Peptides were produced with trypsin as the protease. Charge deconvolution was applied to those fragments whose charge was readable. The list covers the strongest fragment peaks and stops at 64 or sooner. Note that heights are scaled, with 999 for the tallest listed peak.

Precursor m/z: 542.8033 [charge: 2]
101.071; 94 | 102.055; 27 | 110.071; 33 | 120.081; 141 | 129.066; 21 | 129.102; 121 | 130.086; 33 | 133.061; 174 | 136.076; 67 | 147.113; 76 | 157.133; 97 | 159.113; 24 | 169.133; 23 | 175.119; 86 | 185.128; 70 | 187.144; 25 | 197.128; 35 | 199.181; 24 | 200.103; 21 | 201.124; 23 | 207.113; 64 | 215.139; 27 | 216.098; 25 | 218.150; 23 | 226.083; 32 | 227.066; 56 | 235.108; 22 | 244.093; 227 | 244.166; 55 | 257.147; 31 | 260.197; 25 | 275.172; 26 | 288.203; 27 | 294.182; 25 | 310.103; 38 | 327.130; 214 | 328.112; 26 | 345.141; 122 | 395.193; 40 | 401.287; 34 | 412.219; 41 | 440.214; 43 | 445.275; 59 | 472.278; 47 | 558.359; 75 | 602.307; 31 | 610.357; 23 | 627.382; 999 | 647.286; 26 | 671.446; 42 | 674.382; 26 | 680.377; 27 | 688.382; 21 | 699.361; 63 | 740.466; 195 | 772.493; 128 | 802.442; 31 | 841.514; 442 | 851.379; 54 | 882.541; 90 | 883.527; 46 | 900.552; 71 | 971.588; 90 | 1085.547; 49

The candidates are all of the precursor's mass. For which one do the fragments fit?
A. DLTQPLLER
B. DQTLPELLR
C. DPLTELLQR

Best fit: B
Matched fragment ions of the b and y series: 2 for A, 8 for B and 1 for C.

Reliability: 99%
Assigned peaks: 101.071 is immonium Q, 102.055 is immonium E, 175.119 is y1, 187.144 is internal TL-CO, 197.128 is internal TL-H2O, 215.139 is internal TL, 216.098 is a2, 226.083 is b2-H2O, 227.066 is b2-NH3, 244.093 is b2, 288.203 is y2, 327.130 is b3-H2O, 328.112 is b3-NH3, 345.141 is b3, 401.287 is y3, 440.214 is b4-H2O, 610.357 is y5-NH3, 627.382 is y5, 740.466 is y6, 841.514 is y7